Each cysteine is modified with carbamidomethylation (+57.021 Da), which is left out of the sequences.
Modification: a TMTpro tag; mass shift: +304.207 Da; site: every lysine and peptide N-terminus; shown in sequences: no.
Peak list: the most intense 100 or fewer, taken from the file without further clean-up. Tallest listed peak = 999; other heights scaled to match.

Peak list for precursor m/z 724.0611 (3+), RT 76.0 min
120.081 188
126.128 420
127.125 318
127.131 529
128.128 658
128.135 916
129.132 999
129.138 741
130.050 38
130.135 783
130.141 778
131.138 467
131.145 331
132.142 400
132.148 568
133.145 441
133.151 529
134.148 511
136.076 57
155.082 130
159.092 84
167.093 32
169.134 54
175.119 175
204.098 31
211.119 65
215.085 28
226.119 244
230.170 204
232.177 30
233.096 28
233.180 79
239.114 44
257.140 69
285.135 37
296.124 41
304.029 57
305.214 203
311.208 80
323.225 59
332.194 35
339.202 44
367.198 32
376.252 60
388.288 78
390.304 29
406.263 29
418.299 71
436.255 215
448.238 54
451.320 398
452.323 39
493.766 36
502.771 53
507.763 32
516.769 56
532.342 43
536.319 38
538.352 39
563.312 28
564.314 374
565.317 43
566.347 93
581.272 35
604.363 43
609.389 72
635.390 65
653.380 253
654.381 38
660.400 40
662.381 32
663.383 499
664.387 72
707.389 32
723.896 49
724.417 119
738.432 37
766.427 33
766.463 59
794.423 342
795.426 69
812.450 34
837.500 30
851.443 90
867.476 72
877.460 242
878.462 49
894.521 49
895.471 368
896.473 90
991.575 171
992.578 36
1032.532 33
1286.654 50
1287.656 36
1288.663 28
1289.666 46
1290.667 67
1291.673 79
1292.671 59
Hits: {"MQVMTHFPGAISDK": 0.99}
Share of listed intensity explained: 85% | Backbone bonds with an ion: 13 of 13 | Organism: Rattus norvegicus
Fragment matches:
m/z 129.132: tag reporter
m/z 128.135: tag reporter
m/z 130.135: tag reporter
m/z 130.141: tag reporter
m/z 129.138: tag reporter
m/z 128.128: tag reporter
m/z 132.148: tag reporter
m/z 127.131: tag reporter
m/z 133.151: tag reporter
m/z 134.148: tag reporter
m/z 663.383: b3
m/z 131.138: tag reporter
m/z 133.145: tag reporter
m/z 126.128: tag reporter
m/z 132.142: tag reporter
m/z 451.320: y1
m/z 564.314: b2
m/z 895.471: b5
m/z 794.423: b4
m/z 131.145: tag reporter
m/z 127.125: tag reporter
m/z 653.380: y3
m/z 226.119: internal PGA
m/z 877.460: b5-H2O
m/z 436.255: b1
m/z 305.214: whole tag
m/z 120.081: Imm-F
m/z 991.575: y7
m/z 155.082: internal PG
m/z 566.347: y2
m/z 896.473: b5 M+1
m/z 867.476: a5
m/z 664.387: b3 M+1
m/z 257.140: internal HF-CO
m/z 795.426: b4 M+1
m/z 635.390: a3
m/z 211.119: internal TH-CO
m/z 766.463: y4
m/z 516.769: b6²⁺
m/z 878.462: b5-H2O M+1
m/z 894.521: y6
m/z 339.202: internal PGAI
m/z 239.114: internal TH
m/z 565.317: b2 M+1
m/z 452.323: y1 M+1
m/z 654.381: y3 M+1
m/z 536.319: a2
m/z 285.135: internal HF
m/z 992.578: y7 M+1
m/z 1032.532: b6
m/z 766.427: a4
m/z 507.763: b6-H2O²⁺
m/z 837.500: y5
m/z 233.096: internal MT
m/z 215.085: internal MT-H2O

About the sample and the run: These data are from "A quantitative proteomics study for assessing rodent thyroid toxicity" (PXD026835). Organism(s): Rattus norvegicus. The sample: strain: Wistar (RjHan:WI), male; material: liver; fraction: 1. Proteins were cut into peptides with trypsin. Fragmentation was carried out by HCD, with Q Exactive HF as the instrument.